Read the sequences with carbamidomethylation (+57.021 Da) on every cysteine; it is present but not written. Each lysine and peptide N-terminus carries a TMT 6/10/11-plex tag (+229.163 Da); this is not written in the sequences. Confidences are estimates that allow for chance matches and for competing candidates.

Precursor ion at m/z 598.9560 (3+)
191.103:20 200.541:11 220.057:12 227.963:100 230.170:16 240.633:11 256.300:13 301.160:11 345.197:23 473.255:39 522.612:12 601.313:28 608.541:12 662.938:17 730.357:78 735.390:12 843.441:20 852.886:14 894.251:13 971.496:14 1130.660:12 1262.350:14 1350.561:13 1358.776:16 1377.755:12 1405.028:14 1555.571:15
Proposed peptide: N[Deamidated]GAQELQNTTTESTA
Match confidence: 0.99
Formula: C69[13C]4H120N19[15N]O32
Calculated monoisotopic mass: 1793.8482 Da
Mass error: -1.1 ppm
Intensity explained: 42%
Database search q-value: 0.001
Protein match: LD37574p (yps, Q95RE4)
Taxon: Drosophila melanogaster
Observed mass: 1793.846 Da
Fragment annotation:
191.103 → y2
230.170 → tag ion
345.197 → b1
473.255 → b3
601.313 → b4
730.357 → b5
843.441 → b6
971.496 → b7

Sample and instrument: Sample from Drosophila melanogaster. Recorded for this sample: material: embryos; time: 18-24 h after egg laying; extract: anti-HA immunoprecipitation; mixed conditions: BRWD3-HA IP and Oregon-R control IP, 3 replicates each. Digest: trypsin. Instrument: Orbitrap Fusion (fragmentation by HCD).